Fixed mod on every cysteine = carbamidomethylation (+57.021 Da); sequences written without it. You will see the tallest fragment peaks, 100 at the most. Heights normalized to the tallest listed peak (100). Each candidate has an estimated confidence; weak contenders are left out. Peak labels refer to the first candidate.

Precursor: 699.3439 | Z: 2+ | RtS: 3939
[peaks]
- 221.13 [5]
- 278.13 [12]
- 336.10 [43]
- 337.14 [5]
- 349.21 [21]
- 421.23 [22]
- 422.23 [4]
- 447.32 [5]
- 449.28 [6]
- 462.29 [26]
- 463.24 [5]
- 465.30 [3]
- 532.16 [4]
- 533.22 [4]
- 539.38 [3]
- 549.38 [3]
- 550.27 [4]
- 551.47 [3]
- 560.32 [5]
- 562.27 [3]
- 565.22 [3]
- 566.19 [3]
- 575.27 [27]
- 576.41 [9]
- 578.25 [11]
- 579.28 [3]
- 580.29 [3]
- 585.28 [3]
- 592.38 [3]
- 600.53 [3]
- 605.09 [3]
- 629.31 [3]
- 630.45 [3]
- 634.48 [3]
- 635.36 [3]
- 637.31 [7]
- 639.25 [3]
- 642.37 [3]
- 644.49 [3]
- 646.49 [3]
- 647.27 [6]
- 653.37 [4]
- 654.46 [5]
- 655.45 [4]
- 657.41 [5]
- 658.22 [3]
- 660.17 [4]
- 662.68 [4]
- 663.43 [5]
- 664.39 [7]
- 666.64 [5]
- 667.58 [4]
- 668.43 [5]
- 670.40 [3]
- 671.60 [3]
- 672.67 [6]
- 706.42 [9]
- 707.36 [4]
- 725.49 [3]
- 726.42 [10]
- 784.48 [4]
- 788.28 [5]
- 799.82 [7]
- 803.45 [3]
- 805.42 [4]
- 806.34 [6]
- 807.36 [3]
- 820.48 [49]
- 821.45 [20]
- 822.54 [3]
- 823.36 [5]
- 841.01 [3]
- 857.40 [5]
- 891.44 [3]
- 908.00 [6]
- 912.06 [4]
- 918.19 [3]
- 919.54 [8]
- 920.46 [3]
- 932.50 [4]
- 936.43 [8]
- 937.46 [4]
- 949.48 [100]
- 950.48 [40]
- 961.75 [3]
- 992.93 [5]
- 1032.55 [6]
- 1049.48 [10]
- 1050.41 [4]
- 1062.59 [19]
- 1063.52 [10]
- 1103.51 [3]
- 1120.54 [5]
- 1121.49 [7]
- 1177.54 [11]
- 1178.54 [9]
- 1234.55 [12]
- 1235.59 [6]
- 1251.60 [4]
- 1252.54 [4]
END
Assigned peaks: 278.13 is y2 +MK; 349.21 is y3 +A; 462.29 is y4 +L; 575.27 is y5 +L; 706.42 is y6 +M; 820.48 is y7 +N; 949.48 is y8 +E; 1062.59 is y9 +I; 1177.54 is y10 +D; 221.13 is b2 +YG; 336.10 is b3 +D; 449.28 is b4 +I; 578.25 is b5 +E; 823.36 is b7 +NM; 936.43 is b8 +L; 1049.48 is b9 +L; 1120.54 is b10 +A; 1251.60 is b11 +M; 803.45 is y7-17; 932.50 is y8-17; 560.32 is b5-18; 806.34 is b7-17; 1032.55 is b9-17; 1103.51 is b10-17; 421.23 is a4; 550.27 is a5; 1234.55 is y11 or b11-17; 463.24 is y4 13C; 576.41 is y5 13C; 579.28 is b5 13C; 707.36 is y6 13C; 807.36 is b7-17 13C; 821.45 is y7 13C; 937.46 is b8 13C; 950.48 is y8 13C; 1050.41 is b9 13C; 1063.52 is y9 13C; 1178.54 is y10 13C; 1252.54 is b11 13C
ID: YGDIENMLLAMK (confident)
PTMs: none | Molecular formula: C61H100N14O19S2 | Calculated monoisotopic mass: 1396.6731 Da | Mass error: +0.1 ppm | Intensity explained: 69% | Backbone bonds with an ion: 10 of 11 | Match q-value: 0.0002 | Taxon: Trypanosoma cruzi | Residues the ladder does not order: Y1-G2

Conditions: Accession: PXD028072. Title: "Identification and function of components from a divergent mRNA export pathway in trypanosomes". Sample origin: Trypanosoma cruzi Dm28c. Experimental condition: strain: Dm28c; genotype: wild type. Proteolysis was carried out with trypsin. Instrument | LTQ Orbitrap XL ETD. Low-resolution MS/MS; allow 0.5 m/z on fragment masses.